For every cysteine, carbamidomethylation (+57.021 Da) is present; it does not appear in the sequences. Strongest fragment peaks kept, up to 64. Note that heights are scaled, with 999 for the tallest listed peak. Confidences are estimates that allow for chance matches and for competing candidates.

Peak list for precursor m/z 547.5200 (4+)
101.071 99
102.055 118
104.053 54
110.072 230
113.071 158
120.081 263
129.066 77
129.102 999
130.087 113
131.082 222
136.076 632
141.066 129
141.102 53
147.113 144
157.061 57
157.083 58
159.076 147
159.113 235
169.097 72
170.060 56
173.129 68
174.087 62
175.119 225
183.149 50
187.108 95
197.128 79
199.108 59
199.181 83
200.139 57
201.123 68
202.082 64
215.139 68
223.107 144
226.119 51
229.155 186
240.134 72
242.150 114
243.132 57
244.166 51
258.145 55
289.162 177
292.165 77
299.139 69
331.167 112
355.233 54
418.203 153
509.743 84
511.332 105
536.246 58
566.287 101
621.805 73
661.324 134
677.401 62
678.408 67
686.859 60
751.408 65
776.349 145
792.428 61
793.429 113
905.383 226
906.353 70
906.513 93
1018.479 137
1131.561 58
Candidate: GTN[Deamidated]SYYKLQLLEDDKENR (confidence 0.85); alternatively GTNSYYKLQ[Deamidated]LLEDDKENR (confidence 0.10)
PTMs: deamidation on N3
Chemical formula: C94H147N25O35
Theoretical neutral mass: 2186.0491 Da
Explained intensity: 36%
Cleavages seen: 9 of 17
Precursor neutral mass: 2186.051 Da
Residues whose order the peaks leave open: G1-T2, N3-K7, L8-Q9, L11-E12, D14-K15
Ion assignments, assuming the first:
imm. Y 136.076
y1 175.119
a2 131.082
y2 289.162
y3 418.203
b2 159.076
y6 776.349
y8 1018.479
y5 661.324
b2-H2O 141.066
imm. E 102.055
y5++ 331.167
y9++ 566.287
imm. Q 101.071
y8++ 509.743
y10-NH3++ 621.805
y11++ 686.859
y9 1131.561
internal LQL 355.233

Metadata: The sample analysed here came from Homo sapiens. Experimental condition: material: peripheral blood mononuclear cells; treatment: inflammatory stimulation; extract: nuclear proteins; method: Q Exactive LC-MS/MS. Protein cleavage by trypsin. Acquired with HCD fragmentation.